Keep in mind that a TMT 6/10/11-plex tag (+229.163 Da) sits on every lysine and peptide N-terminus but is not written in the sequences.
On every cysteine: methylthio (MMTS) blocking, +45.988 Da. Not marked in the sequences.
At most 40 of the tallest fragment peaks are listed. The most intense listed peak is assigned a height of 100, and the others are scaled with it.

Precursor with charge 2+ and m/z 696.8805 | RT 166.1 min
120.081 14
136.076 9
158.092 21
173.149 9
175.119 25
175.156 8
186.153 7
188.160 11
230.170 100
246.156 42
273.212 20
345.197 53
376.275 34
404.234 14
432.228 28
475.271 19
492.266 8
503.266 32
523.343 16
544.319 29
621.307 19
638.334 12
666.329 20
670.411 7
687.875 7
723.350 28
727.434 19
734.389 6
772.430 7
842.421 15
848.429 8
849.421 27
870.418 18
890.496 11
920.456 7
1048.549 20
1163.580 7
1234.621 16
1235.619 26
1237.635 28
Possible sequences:
* DSAYGFFK, very high
Modified residues: only the fixed ones
Chemical formula: C61[13C]8H99N11[15N]2O17
Mass error: -1.9 ppm
Backbone bonds with an ion: 7 of 7
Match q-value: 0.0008
Observed mass: 1391.746 Da
What each peak is: 376.275 y1; 523.343 y2; 670.411 y3; 727.434 y4; 890.496 y5; 345.197 b1; 432.228 b2; 503.266 b3; 666.329 b4; 723.350 b5; 870.418 b6; 404.234 a2; 475.271 a3; 638.334 a4; 842.421 a6; 687.875 precursor-H2O++; 120.081 F immonium; 136.076 Y immonium; 230.170 whole tag

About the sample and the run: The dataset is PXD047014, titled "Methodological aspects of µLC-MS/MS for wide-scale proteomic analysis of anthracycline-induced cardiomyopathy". The sample is from Oryctolagus cuniculus. The study tests whether microflow LC-MS/MS can replace nanoflow LC-MS/MS for deep TMT-based proteomics, applied to rabbit left ventricular myocardium from severe daunorubicin-induced cardiomyopathy. Three daunorubicin-treated and three saline control rabbits were TMT-labelled, pooled, and analysed after 1D or 2D (high-pH fractionation) separation. The sample: strain: New Zealand White; material: left ventricular myocardium; tmt channels: daunorubicin-treated and saline control, 3 animals each. The digesting enzyme was trypsin. The spectra come from Q Exactive, and fragmentation was by HCD.